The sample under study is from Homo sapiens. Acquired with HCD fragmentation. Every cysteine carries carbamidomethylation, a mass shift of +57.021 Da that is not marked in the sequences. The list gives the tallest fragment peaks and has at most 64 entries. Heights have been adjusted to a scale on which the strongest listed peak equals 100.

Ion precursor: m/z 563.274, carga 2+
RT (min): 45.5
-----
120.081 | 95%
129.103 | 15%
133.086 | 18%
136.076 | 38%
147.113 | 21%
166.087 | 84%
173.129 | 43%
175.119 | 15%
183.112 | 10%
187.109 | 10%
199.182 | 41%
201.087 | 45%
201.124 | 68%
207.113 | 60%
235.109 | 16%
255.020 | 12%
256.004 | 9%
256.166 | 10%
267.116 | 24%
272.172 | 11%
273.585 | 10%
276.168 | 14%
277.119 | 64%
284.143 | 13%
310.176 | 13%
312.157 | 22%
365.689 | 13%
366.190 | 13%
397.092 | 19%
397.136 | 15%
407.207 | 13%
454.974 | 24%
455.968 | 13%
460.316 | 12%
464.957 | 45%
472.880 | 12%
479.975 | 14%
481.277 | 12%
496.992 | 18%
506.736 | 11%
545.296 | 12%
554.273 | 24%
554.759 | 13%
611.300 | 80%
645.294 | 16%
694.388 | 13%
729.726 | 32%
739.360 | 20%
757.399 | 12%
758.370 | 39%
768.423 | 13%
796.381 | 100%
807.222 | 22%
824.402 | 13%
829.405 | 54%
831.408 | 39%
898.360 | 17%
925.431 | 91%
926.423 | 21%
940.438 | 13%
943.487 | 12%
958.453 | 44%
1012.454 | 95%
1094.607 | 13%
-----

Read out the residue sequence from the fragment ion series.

Taking the precursor at m/z 563.274 with its charge of 2+, we get a neutral mass of 1124.533 Da.

y series read C-terminus first; origin at water plus a proton (19.018):
y1 175.119: +156.101 = R
y2 276.168: +101.049 = T
y3 407.207: +131.039 = M
y4 554.273: +147.066 = F
y5 611.300: +57.027 = G
y6 739.360: +128.060 = Q
y7 796.381: +57.021 = G
y8 925.431: +129.050 = E
y9 1012.454: +87.023 = S
Delta mass, final y ion to intact peptide (MH+): 113.09 = L/I

The spectrum matches ISEGQGFMTR, whose calculated mass is 1124.528 Da. The masses do not tell L from I, so that choice is not read from the ladders.

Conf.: 99%
Assigned peaks: {"y7": 796.381, "imm(F)": 120.081, "y9": 1012.454, "y8": 925.431, "y5": 611.300, "b2": 201.124, "a2": 173.129, "y4": 554.273, "b3-H2O": 312.157, "y6": 739.360, "y1": 175.119, "y2": 276.168, "y3": 407.207, "precursor-NH3 2+": 554.759, "y9 2+": 506.736, "b2-H2O": 183.112}